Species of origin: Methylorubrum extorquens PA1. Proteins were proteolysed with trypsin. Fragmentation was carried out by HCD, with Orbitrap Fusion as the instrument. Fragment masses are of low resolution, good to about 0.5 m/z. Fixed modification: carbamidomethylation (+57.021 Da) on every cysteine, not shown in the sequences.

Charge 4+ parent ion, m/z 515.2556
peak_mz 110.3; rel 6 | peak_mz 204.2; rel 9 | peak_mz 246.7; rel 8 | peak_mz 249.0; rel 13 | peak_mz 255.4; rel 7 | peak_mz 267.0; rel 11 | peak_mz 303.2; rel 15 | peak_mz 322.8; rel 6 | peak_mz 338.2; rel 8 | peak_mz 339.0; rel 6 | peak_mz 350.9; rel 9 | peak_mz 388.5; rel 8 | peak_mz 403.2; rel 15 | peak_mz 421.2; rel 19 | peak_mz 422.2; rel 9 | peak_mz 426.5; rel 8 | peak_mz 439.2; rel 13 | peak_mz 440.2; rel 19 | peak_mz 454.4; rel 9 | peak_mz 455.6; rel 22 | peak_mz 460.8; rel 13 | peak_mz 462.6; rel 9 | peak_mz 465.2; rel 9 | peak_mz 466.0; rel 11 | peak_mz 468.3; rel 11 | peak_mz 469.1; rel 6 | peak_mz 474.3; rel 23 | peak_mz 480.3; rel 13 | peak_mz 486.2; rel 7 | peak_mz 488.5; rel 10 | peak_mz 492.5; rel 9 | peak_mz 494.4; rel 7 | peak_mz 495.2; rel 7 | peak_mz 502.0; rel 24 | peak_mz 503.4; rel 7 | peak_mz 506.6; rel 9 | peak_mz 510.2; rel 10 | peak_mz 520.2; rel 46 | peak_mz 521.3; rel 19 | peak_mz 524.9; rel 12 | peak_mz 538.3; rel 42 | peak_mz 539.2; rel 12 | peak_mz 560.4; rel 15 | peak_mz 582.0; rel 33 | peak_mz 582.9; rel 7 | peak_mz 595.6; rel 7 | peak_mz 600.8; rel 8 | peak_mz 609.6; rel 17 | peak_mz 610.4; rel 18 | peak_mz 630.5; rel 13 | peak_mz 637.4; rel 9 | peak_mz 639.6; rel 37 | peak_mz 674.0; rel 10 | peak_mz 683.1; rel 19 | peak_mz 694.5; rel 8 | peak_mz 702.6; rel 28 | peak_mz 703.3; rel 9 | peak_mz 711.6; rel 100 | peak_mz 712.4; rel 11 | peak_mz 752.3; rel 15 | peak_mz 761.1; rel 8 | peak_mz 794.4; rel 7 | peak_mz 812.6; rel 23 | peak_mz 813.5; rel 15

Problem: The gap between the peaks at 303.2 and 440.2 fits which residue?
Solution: They sit 137.0 apart, and that matches histidine (H) (residue mass 137.1).

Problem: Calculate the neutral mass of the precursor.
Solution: The m/z less the proton mass (1.00728), all multiplied by 4, is 2056.993 Da.

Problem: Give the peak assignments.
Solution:
* 711.6 = y15++
* 520.2 = b5-H2O
* 538.3 = b5
* 639.6 = y13++
* 582.0 = y12++
* 812.6 = y8
* 683.1 = y14++
* 521.3 = b5-H2O isotope
* 440.2 = y4
* 303.2 = y3
* 813.5 = y8 isotope
* 249.0 = b2-H2O
* 439.2 = b4
* 524.9 = y10++
* 539.2 = b5 isotope
* 267.0 = b2
* 637.4 = b6
* 204.2 = y2
* 761.1 = y16++
* 388.5 = y12+++
* 338.2 = b3
* 794.4 = y8-H2O
* 110.3 = immonium H

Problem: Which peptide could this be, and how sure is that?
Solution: EHATVVGSDGGHVGTVDHVGK
Match confidence: 0.99
Alternatives: nothing close

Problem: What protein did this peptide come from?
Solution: Uncharacterized protein (BK022_00485, A0A1S1PAS7), residues 9 to 29 (shared; other genes: 1).

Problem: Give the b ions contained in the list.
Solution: b2, b3, b4, b5 and b6.

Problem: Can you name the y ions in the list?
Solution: y2, y3, y4, y8, y10, y12, y13, y14, y15 and y16.

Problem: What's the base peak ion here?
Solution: m/z 711.6, ion y15++, the last 15 residues (GSDGGHVGTVDHVGK), charge 2+.